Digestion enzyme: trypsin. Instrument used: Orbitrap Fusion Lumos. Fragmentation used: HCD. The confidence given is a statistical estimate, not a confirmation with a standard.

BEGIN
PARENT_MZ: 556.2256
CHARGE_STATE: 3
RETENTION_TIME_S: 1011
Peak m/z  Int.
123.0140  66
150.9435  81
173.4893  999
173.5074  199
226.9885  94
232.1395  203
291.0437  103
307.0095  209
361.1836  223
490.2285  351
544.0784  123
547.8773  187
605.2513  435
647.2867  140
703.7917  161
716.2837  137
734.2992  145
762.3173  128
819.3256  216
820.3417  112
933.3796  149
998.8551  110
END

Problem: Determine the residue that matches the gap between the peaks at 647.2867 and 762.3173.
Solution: It works out to 115.0306, which fits asparagine (N) with deamidation (residue mass 115.0269).

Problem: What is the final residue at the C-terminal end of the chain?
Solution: R, that is, arginine.

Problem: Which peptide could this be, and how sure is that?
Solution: MERETN[Deamidated]GNEDEEGR (prob. 95%)

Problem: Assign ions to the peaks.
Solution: y(2) 232.1395, y(3) 361.1836, y(4) 490.2285, y(5) 605.2513, b(5) 647.2867, y(12)^2 703.7917, y(6)-H2O 716.2837, y(6) 734.2992, b(6) 762.3173, b(7) 819.3256, b(8) 933.3796

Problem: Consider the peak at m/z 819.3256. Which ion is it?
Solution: The peak at m/z 819.3256 is b(7): the first 7 residues (MERETNG), charge 1+.

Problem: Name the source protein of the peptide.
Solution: Probable ATP-dependent RNA helicase DDX23 (Ddx23, D3Z0M9), residues 220 to 233.